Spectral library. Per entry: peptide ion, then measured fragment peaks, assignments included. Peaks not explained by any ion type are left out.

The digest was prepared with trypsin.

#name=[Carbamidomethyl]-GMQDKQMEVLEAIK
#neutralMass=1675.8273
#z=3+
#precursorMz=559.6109
#mass/charge,RelativeIntensity,Ion
218.089,14,a2
314.168,13,int. LEA
374.140,17,b3
460.272,17,y4
466.751,15,y8^2+
573.350,38,y5
594.839,10,y10^2+
617.265,31,b5
652.348,12,y11^2+
672.421,54,y6
700.310,9,b12-18^2+
707.374,28,y12-18^2+
745.322,43,b6
781.893,29,y13^2+
801.465,34,y7
876.356,11,b7
932.512,23,y8
1005.422,20,b8
1104.471,10,b9
1414.722,78,y12-17
1431.740,100,y12
Assignment confidence: good

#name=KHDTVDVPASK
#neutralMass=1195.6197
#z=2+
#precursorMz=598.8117
#mass/charge,RelativeIntensity,Ion
266.156,2,b2
305.175,1,y3
381.183,1,b3
402.227,6,y4
464.216,1,b4-18
482.232,1,b4
501.295,5,y5
534.764,19,y10^2+
696.323,4,b6
777.385,2,b7-18
795.399,2,b7
816.440,1,y8
931.465,7,y9
963.495,1,b9
1196.614,100,precursor
Assignment confidence: firm